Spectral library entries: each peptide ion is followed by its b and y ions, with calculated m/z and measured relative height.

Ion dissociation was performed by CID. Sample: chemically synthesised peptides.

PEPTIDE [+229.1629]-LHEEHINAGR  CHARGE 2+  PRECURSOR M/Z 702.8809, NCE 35
232.140 (I=0.010) = y2
303.178 (I=0.060) = y3
343.254 (I=0.490) = b1
417.220 (I=0.170) = y4
438.232 (I=0.270) = b5++
480.313 (I=0.440) = b2
494.774 (I=0.080) = b6++
530.305 (I=0.270) = y5
531.757 (I=0.330) = y9++
551.796 (I=0.360) = b7++
587.314 (I=0.350) = b8++
609.356 (I=0.520) = b3
615.825 (I=0.180) = b9++
667.363 (I=0.950) = y6
738.398 (I=0.400) = b4
796.406 (I=0.450) = y7
875.457 (I=0.260) = b5
925.449 (I=0.450) = y8
988.541 (I=0.270) = b6
1062.508 (I=1.000) = y9
1102.584 (I=0.030) = b7
1173.621 (I=0.050) = b8
1230.643 (I=0.150) = b9

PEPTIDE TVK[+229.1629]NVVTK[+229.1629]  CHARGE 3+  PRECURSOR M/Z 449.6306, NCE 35
188.642 (I=0.010) = y1++
201.123 (I=0.030) = b2
239.165 (I=0.020) = y2++
279.694 (I=0.020) = b3++
288.700 (I=0.040) = y3++
336.716 (I=0.070) = b4++
338.234 (I=0.020) = y4++
376.276 (I=0.320) = y1
386.250 (I=0.880) = b5++
395.255 (I=0.050) = y5++
435.784 (I=0.370) = b6++
477.323 (I=0.710) = y2
486.308 (I=0.100) = b7++
558.381 (I=0.170) = b3
573.884 (I=0.170) = y6++
576.392 (I=1.000) = y3
672.424 (I=0.040) = b4
675.460 (I=0.030) = y4
771.493 (I=0.030) = b5

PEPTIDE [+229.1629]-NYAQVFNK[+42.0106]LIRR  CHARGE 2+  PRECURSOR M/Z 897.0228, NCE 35
331.220 (I=0.030) = y2
344.213 (I=0.320) = b1
421.272 (I=0.010) = y6++
444.304 (I=0.030) = y3
507.276 (I=0.250) = b2
544.340 (I=0.010) = y8++
557.388 (I=0.110) = y4
578.314 (I=0.210) = b3
608.370 (I=0.040) = y9++
618.832 (I=0.480) = b8++
643.888 (I=0.080) = y10++
706.372 (I=0.420) = b4
725.420 (I=0.260) = y11++
727.494 (I=0.110) = y5
731.916 (I=0.050) = b10++
805.441 (I=0.410) = b5
809.967 (I=0.960) = b11++
841.537 (I=0.100) = y6
952.509 (I=0.200) = b6
988.605 (I=0.090) = y7
1066.552 (I=0.210) = b7
1087.673 (I=0.070) = y8
1215.732 (I=0.080) = y9
1236.657 (I=0.230) = b8
1286.769 (I=0.070) = y10
1349.741 (I=0.160) = b9
1449.833 (I=0.060) = y11
1462.826 (I=0.280) = b10
1618.927 (I=1.000) = b11

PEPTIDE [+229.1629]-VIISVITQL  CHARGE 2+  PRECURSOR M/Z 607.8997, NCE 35
260.160 (I=0.110) = y2
329.239 (I=0.010) = b1
361.208 (I=0.300) = y3
442.323 (I=0.030) = b2
474.292 (I=0.120) = y4
555.407 (I=0.080) = b3
573.361 (I=0.020) = y5
642.439 (I=0.040) = b4
660.393 (I=0.050) = y6
741.507 (I=0.380) = b5
773.477 (I=0.020) = y7
854.591 (I=1.000) = b6
955.639 (I=0.320) = b7

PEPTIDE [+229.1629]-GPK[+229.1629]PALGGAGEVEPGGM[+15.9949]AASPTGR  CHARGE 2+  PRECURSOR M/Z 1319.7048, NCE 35
741.502 (I=0.250) = b3
1017.478 (I=0.500) = y11
1022.676 (I=0.125) = b6
1176.613 (I=0.250) = y23++
1393.820 (I=0.250) = b11
1492.889 (I=0.125) = b12
1616.733 (I=0.125) = y18
1621.931 (I=1.000) = b13
1897.907 (I=0.250) = y21

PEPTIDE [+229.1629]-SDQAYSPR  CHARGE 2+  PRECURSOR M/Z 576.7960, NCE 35
175.119 (I=0.070) = y1
272.172 (I=0.080) = y2
297.156 (I=0.020) = y5++
317.202 (I=0.090) = b1
359.204 (I=0.070) = y3
361.185 (I=0.010) = y6++
418.698 (I=0.020) = y7++
432.229 (I=1.000) = b2
522.267 (I=0.120) = y4
560.288 (I=0.260) = b3
593.304 (I=0.080) = y5
631.325 (I=0.200) = b4
721.363 (I=0.780) = y6
794.388 (I=0.230) = b5
836.390 (I=0.110) = y7
881.420 (I=0.490) = b6
978.473 (I=0.080) = b7

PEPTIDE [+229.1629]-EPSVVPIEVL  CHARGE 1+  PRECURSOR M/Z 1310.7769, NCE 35
456.266 (I=0.020) = b2
543.298 (I=0.120) = b3
570.350 (I=0.090) = y5
642.366 (I=0.440) = b4
669.418 (I=0.010) = y6
741.434 (I=1.000) = b5
768.487 (I=0.040) = y7
838.487 (I=0.030) = b6
855.519 (I=0.030) = y8
951.571 (I=0.090) = b7
952.571 (I=0.320) = y9
1080.614 (I=0.160) = b8
1179.682 (I=0.110) = b9

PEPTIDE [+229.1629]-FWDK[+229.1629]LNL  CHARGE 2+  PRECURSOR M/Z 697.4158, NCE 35
377.239 (I=0.110) = b1
518.305 (I=0.130) = b4++
563.318 (I=0.070) = b2
574.847 (I=0.200) = b5++
631.869 (I=1.000) = b6++
678.345 (I=0.630) = b3
716.487 (I=0.520) = y4
831.514 (I=0.090) = y5
1017.593 (I=0.180) = y6
1035.603 (I=0.010) = b4
1148.687 (I=0.010) = b5

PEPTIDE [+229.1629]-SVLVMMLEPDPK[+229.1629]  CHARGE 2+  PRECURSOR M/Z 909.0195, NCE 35
317.202 (I=0.040) = b1
376.276 (I=0.180) = y1
416.271 (I=0.060) = b2
473.328 (I=1.000) = y2
529.355 (I=0.110) = b3
588.355 (I=0.030) = y3
628.423 (I=0.140) = b4
644.846 (I=0.020) = y9++
685.408 (I=0.230) = y4
701.388 (I=0.030) = y10++
750.922 (I=0.030) = y11++
759.464 (I=0.170) = b5
814.451 (I=0.120) = y5
890.504 (I=0.500) = b6
927.535 (I=0.070) = y6
1003.588 (I=0.230) = b7
1058.575 (I=0.080) = y7
1132.631 (I=0.510) = b8
1189.616 (I=0.090) = y8
1229.683 (I=0.020) = b9
1288.684 (I=0.040) = y9
1344.710 (I=0.540) = b10
1401.768 (I=0.030) = y10
1441.763 (I=0.040) = b11
1500.837 (I=0.010) = y11

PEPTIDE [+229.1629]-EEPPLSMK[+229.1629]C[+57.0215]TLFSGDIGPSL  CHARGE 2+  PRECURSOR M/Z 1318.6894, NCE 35
488.255 (I=0.120) = b2
795.445 (I=0.030) = b5
816.430 (I=0.030) = b10++
872.973 (I=0.070) = b11++
882.477 (I=0.020) = b6
892.441 (I=0.010) = y9
946.507 (I=0.100) = b12++
990.023 (I=0.040) = b13++
1013.518 (I=0.020) = b7
1018.534 (I=0.040) = b14++
1075.065 (I=0.040) = y18++
1076.047 (I=1.000) = b15++
1132.589 (I=0.300) = b16++
1139.587 (I=0.010) = y19++
1161.100 (I=0.260) = b17++
1209.626 (I=0.020) = b18++
1253.142 (I=0.040) = b19++
1266.604 (I=0.010) = y12
1370.775 (I=0.020) = b8
1623.861 (I=0.020) = y13
1631.854 (I=0.010) = b10
1744.938 (I=0.030) = b11
1754.902 (I=0.010) = y14
1841.934 (I=0.030) = y15
1892.006 (I=0.030) = b12

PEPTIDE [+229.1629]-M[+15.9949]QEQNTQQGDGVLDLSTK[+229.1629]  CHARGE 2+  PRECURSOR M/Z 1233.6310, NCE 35
376.276 (I=0.048) = y1
477.323 (I=0.048) = y2
564.355 (I=0.095) = y3
677.440 (I=0.428) = y4
792.466 (I=0.143) = y5
905.551 (I=0.143) = y6
1061.640 (I=1.000) = y8
1105.515 (I=0.048) = b7
1361.747 (I=0.095) = y11
1405.622 (I=0.524) = b10
1561.711 (I=0.048) = b12
1674.795 (I=0.048) = b13
1789.822 (I=0.190) = b14

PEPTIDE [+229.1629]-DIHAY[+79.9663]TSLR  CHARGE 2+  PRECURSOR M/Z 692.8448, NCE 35
288.203 (I=0.100) = y2
333.692 (I=0.030) = b4++
345.197 (I=1.000) = b1
360.160 (I=0.050) = y5++
375.235 (I=0.150) = y3
395.678 (I=0.010) = y6++
455.207 (I=0.110) = b5++
458.281 (I=0.520) = b2
464.208 (I=0.020) = y7++
476.283 (I=0.220) = y4
505.731 (I=0.170) = b6++
520.750 (I=0.160) = y8++
549.247 (I=0.110) = b7++
595.340 (I=0.510) = b3
605.789 (I=0.140) = b8++
666.377 (I=0.540) = b4
719.312 (I=0.220) = y5
790.349 (I=0.410) = y6
909.407 (I=0.190) = b5
927.408 (I=0.860) = y7
1010.455 (I=0.370) = b6
1040.492 (I=0.740) = y8
1097.487 (I=0.080) = b7
1210.571 (I=0.370) = b8

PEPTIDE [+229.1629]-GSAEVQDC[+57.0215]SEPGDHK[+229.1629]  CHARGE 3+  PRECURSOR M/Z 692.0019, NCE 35
257.171 (I=0.105) = y2++
314.684 (I=0.035) = y3++
343.195 (I=0.081) = y4++
374.224 (I=0.023) = b2
376.276 (I=0.209) = y1
391.722 (I=1.000) = y5++
445.261 (I=0.047) = b3
456.243 (I=0.012) = y6++
499.759 (I=0.047) = y7++
513.335 (I=0.279) = y2
574.303 (I=0.291) = b4
579.774 (I=0.279) = y8++
628.362 (I=0.070) = y3
637.288 (I=0.047) = y9++
673.372 (I=0.384) = b5
685.383 (I=0.047) = y4
750.851 (I=0.035) = y11++
782.436 (I=0.628) = y5
801.430 (I=0.163) = b6
849.865 (I=0.105) = b14++
850.891 (I=0.012) = y13++
894.407 (I=0.023) = y14++
911.478 (I=0.035) = y6
916.457 (I=0.302) = b7
998.510 (I=0.047) = y7
1076.488 (I=0.081) = b8
1158.541 (I=0.012) = y8
1163.520 (I=0.035) = b9
1273.568 (I=0.012) = y9
1292.563 (I=0.372) = b10
1561.664 (I=0.035) = b13